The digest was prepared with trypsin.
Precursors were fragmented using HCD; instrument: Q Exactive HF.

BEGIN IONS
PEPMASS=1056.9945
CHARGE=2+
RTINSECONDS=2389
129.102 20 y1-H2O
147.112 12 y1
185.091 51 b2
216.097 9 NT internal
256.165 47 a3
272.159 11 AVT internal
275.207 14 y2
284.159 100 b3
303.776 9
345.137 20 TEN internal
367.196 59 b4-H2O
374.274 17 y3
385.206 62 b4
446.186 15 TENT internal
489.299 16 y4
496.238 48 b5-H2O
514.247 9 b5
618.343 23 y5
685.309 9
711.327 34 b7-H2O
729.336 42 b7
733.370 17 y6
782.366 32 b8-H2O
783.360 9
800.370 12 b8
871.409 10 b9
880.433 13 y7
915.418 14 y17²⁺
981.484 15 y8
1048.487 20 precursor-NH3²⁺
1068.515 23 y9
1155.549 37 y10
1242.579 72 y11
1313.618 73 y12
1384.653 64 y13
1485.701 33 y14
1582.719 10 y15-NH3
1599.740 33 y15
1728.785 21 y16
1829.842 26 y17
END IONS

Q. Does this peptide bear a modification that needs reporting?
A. Yes, specifically acetylation on the N-terminus.

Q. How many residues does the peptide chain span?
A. 20 residues.

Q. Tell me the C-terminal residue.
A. Lysine, K.

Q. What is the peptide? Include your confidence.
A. (ac)-AAVTENTAASSSTFDEDVKK (99%)

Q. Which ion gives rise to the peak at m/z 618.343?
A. m/z 618.343, ion y5, the last 5 residues (EDVKK), charge 1+.